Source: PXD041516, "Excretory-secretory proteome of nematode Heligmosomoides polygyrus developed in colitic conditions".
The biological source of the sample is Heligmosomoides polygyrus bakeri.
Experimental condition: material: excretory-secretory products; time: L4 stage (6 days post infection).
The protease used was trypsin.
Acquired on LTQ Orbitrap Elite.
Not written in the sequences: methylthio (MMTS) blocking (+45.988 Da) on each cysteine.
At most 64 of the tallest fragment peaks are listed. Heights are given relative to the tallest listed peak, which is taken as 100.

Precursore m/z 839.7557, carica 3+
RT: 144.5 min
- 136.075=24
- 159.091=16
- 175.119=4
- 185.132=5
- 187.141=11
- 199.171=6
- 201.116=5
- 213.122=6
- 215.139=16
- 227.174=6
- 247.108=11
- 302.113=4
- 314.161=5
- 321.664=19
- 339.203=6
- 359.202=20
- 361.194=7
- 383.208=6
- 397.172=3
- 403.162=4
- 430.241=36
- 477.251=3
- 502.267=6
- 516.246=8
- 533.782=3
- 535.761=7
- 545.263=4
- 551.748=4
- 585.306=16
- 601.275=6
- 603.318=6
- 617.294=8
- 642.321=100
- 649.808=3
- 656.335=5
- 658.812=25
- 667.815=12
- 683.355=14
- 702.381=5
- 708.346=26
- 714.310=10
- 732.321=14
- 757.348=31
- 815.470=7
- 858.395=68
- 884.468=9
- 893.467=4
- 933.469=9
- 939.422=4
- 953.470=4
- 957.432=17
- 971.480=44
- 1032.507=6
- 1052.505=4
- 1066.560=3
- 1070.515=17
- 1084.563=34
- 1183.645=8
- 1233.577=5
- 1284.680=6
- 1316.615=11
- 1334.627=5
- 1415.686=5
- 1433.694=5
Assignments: 136.08 = immonium Y, 159.09 = immonium W, 175.12 = y1, 215.14 = b2, 227.17 = int. IL, 302.11 = int. WD, 321.66 = y6++, 339.20 = int. PGAL, 359.20 = y3, 383.21 = b3-H2O, 403.16 = int. TWD, 430.24 = y4, 502.27 = int. PGALY, 516.25 = b4, 533.78 = y10-H2O++, 545.26 = y5, 603.32 = int. PGALYT, 642.32 = y6, 714.31 = b6-H2O, 732.32 = b6, 757.35 = y7, 858.40 = y8, 884.47 = y17-H2O++, 893.47 = y17++, 939.42 = b9-H2O, 953.47 = y9-H2O, 957.43 = b9, 971.48 = y9, 1052.51 = b10-H2O, 1066.56 = y10-H2O, 1070.52 = b10, 1084.56 = y10, 1233.58 = b11, 1284.68 = y12, 1316.62 = b12-H2O, 1334.63 = b12, 1415.69 = b13-H2O, 1433.69 = b13
Peptide candidates:
1. LTWDSEPGALYTVILTDPDAPSR: confident
Chemical formula: C113H173N27O38 | Calculated mass: 2516.2435 Da | Precursor mass error: +0.7 ppm | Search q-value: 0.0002 | Source protein: YbhB/YbcL family Raf kinase inhibitor-like protein (A0A183FR13) | Residues the ladder does not order: L1-T2, W3-D4, S5-E6, P7-A9, P21-S22